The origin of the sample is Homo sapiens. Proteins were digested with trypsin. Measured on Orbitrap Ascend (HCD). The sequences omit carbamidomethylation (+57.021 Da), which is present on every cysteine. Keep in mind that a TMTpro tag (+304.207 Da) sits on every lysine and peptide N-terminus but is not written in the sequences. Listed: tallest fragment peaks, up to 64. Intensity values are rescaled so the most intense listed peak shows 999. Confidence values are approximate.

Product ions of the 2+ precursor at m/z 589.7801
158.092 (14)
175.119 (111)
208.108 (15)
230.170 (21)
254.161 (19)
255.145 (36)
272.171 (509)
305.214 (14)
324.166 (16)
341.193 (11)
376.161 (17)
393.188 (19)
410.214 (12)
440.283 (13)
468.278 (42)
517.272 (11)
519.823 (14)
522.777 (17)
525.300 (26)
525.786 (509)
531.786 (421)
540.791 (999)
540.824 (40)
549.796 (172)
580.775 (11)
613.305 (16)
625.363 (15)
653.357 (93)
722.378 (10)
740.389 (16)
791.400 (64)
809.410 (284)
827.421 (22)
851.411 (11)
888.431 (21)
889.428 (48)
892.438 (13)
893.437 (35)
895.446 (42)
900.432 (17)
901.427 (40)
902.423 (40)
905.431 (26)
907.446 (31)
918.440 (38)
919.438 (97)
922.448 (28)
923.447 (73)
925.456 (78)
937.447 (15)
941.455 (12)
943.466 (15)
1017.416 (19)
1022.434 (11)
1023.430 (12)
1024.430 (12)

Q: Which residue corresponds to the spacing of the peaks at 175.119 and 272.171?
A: The distance between the peaks is 97.052, which fits the residue mass of proline (P), 97.053.

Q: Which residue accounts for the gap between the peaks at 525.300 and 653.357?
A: A difference of 128.057 is observed; it matches glutamine (Q), residue mass 128.059.

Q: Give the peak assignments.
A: 175.119 is y1; 272.171 is y2; 468.278 is b1; 525.300 is b2; 653.357 is b3; 740.389 is b4; 158.092 is y1-NH3; 254.161 is y2-H2O; 255.145 is y2-NH3; 341.193 is y3-H3PO4; 613.305 is y6-H3PO4; 722.378 is b4-H2O; 809.410 is b5-H3PO4; 440.283 is a1; 625.363 is a3; 540.791 is prec-H3PO4^2; 580.775 is prec-H2O^2; 305.214 is cleaved tag

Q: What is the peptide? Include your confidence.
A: YGQSS[+79.9663]PR (0.99)